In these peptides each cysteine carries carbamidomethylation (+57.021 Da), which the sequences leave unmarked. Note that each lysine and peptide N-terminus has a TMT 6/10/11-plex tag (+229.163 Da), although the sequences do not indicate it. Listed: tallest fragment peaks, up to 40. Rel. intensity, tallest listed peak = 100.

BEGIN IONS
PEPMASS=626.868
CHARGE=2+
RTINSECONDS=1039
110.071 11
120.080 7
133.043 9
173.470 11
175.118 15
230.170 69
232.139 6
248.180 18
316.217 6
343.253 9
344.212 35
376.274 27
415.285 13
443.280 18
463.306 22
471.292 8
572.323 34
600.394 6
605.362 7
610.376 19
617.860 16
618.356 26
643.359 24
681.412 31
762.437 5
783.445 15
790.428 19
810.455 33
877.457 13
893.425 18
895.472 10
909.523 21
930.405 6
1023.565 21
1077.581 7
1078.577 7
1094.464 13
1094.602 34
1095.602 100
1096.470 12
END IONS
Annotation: 120.080 = F immonium; 230.170 = tag ion; 316.217 = a1; 344.212 = b1; 376.274 = y1; 415.285 = a2; 443.280 = b2; 463.306 = y2; 572.323 = b3; 610.376 = y3; 617.860 = precursor-18(2+); 618.356 = precursor-17(2+); 643.359 = b4; 681.412 = y4; 762.437 = a5; 790.428 = b5; 810.455 = y5; 877.457 = b6; 909.523 = y6
Leading candidate: NVEAFSK
Assignment confidence: confident
Other possibilities: none found
Formula: C51[13C]8H95N11[15N]2O16
Explained intensity: 56%

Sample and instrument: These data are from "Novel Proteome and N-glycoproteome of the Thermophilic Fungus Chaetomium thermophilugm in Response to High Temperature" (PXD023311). The biological material was derived from Thermochaetoides thermophila. Experimental condition: strain: CGMCC 3.17990; material: mycelium; medium: CCM medium; time: 3 days growth; temperature: 30, 50 and 55 °C mixed in one TMT set; fraction: 6. Peptides were produced with trypsin as the protease. Data were collected with HCD fragmentation on Q Exactive Plus.